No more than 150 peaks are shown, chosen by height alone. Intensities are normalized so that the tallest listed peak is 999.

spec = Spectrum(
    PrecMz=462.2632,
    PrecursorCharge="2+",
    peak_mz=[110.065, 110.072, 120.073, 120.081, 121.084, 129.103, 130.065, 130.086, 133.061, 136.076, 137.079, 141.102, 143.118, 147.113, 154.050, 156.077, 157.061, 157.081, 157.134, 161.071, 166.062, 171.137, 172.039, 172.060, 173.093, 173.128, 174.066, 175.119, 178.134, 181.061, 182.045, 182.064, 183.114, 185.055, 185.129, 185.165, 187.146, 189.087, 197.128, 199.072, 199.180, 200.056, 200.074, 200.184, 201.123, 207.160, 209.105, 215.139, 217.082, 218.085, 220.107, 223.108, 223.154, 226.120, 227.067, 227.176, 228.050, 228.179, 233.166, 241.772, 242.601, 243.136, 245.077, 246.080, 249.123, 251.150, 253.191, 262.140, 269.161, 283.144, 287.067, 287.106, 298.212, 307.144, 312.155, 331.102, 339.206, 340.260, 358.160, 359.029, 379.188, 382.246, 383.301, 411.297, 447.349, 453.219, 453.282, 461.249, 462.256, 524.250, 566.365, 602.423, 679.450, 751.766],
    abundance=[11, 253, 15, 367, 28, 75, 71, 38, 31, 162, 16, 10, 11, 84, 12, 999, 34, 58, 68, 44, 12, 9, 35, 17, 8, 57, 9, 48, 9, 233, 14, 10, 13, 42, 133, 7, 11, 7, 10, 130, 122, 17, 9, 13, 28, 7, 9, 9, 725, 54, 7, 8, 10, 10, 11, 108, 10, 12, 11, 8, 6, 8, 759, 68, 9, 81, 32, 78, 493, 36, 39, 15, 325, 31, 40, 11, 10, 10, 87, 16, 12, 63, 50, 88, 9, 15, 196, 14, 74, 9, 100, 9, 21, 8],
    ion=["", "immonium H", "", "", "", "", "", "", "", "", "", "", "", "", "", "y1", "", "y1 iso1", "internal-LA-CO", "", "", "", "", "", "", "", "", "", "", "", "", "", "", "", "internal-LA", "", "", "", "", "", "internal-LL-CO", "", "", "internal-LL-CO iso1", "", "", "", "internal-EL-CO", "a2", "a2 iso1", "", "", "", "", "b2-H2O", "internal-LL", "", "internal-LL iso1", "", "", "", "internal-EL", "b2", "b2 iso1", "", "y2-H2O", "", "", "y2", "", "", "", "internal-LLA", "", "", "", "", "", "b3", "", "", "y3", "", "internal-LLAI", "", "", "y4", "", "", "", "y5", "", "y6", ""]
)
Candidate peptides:
1. DELLAILH 99%
Modifications: none
Formula: C42H70N10O13
Precursor error: -0.6 ppm
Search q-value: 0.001

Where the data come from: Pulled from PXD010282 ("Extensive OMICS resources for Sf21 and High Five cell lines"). Species listed for the study: Spodoptera frugiperda and Trichoplusia ni. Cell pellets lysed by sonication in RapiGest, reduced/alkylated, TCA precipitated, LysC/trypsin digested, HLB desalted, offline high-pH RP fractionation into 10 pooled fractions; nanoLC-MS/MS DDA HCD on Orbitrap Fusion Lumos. Experimental condition: strain: Sf21; material: cells; extract: tryptic peptides, high pH reversed-phase prefractionated; method: MaxQuant Andromeda peak list, HCD FTMS. For digestion, trypsin was used. Fragment peaks have been charge-reduced to 1+ wherever their charge could be determined.